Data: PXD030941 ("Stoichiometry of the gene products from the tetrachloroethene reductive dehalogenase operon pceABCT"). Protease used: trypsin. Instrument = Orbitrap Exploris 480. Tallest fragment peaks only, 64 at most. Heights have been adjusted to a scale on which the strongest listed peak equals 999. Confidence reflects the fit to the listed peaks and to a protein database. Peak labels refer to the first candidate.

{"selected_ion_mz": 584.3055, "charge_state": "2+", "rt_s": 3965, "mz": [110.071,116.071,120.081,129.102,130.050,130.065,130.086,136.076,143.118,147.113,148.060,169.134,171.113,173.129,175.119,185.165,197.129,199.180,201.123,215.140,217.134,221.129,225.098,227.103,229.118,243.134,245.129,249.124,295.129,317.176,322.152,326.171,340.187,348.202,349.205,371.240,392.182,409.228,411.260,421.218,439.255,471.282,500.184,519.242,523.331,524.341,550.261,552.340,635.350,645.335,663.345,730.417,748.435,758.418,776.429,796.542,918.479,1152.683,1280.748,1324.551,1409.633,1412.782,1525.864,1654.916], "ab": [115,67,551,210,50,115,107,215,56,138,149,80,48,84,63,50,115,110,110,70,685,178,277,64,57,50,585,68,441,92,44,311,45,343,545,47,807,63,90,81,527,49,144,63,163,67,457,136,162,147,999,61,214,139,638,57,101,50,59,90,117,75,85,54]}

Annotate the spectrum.
- y1 +E, 148.060
- y2 +F, 295.129
- y3 +P, 392.182
- b2 +SH, 225.098
- b3 +P, 322.152
- b4 +V, 421.218
- b5 +E, 550.261
- b6 +L, 663.345
- b7 +I, 776.429
- y1-H2O, 130.050
- b6-H2O, 645.335
- b7-H2O, 758.418
- a6, 635.350
- a7, 748.435
- internal PV-CO, 169.134
- internal PV, 197.129
- internal VE-CO, 201.123
- internal EL-CO, 215.140
- internal PF-CO, 217.134
- internal VE, 229.118
- internal EL, 243.134
- internal PF, 245.129
- internal PVE, 326.171
- internal PVEL, 439.255
- internal PVELI, 552.340
- H immonium, 110.071
- F immonium, 120.081

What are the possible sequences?
1. SHPVELIPFE - near certain

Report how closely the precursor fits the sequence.
The calculated m/z is 584.3059, so the error is -0.6 ppm.

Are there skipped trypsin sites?
Zero missed sites.

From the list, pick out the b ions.
b2, b3, b4, b5, b6 and b7.